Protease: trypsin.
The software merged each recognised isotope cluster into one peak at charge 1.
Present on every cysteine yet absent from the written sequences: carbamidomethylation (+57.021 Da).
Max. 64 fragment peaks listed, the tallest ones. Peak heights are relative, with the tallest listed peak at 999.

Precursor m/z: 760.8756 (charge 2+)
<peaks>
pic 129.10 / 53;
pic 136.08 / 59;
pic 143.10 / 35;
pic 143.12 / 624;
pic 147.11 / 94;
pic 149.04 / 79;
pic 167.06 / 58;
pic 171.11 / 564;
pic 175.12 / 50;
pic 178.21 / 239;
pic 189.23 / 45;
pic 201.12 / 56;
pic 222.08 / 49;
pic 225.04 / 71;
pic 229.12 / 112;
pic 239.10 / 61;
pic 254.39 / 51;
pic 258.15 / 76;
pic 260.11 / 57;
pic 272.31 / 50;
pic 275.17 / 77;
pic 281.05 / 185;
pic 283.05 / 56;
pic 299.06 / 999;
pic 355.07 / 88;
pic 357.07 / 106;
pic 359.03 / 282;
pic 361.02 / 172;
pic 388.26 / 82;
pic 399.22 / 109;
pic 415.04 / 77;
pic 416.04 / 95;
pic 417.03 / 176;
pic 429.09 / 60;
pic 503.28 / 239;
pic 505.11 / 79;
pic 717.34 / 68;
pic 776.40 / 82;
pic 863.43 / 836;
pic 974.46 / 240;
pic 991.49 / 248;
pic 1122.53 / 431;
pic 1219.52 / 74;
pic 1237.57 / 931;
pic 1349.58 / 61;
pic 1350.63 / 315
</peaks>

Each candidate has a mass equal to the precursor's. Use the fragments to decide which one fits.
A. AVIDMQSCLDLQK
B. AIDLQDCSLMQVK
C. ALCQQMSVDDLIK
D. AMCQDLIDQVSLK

A
Matched b and y fragment ions: 12 for A, 1 for B, 1 for C and 1 for D.

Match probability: 0.99
Fragment ions:
147.11 y1
275.17 y2
388.26 y3
503.28 y4
776.40 y6
863.43 y7
991.49 y8
1122.53 y9
1237.57 y10
1350.63 y11
171.11 b2
399.22 b4
129.10 y1-H2O
258.15 y2-NH3
974.46 y8-NH3
143.12 a2
201.12 internal ID-CO
229.12 internal ID
260.11 internal MQ